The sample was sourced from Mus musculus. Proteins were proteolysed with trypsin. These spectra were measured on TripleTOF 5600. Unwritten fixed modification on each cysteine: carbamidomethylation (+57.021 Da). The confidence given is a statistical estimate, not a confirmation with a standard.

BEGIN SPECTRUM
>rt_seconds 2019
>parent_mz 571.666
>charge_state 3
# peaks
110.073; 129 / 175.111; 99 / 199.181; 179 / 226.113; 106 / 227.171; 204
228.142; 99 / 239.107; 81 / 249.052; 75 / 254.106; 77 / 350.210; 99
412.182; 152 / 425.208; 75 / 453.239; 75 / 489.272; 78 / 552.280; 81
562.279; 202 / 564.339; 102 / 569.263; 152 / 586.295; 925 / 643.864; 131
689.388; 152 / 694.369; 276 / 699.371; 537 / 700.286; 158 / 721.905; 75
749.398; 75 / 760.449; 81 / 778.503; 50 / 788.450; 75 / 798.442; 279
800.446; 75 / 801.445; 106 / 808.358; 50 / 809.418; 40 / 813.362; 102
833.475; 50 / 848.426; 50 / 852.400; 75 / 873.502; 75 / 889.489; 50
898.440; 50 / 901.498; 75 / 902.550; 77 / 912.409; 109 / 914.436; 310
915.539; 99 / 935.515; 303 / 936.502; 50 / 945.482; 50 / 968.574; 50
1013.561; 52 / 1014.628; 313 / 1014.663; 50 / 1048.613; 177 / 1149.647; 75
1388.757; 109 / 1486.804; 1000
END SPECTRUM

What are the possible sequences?
ILVTHTLHVLPQADR
Confidence in the match: 0.99

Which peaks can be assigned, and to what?
1486.804 = y13, 586.295 = y5, 699.371 = y6, 1014.628 = b9, 935.515 = y8, 798.442 = y7, 694.369 = y12 2+, 227.171 = b2, 199.181 = a2, 412.182 = internal PQAD, 569.263 = y5-NH3, 643.864 = y11 2+, 110.073 = H immonium, 564.339 = b5, 915.539 = b8, 800.446 = y14 2+, 1149.647 = y10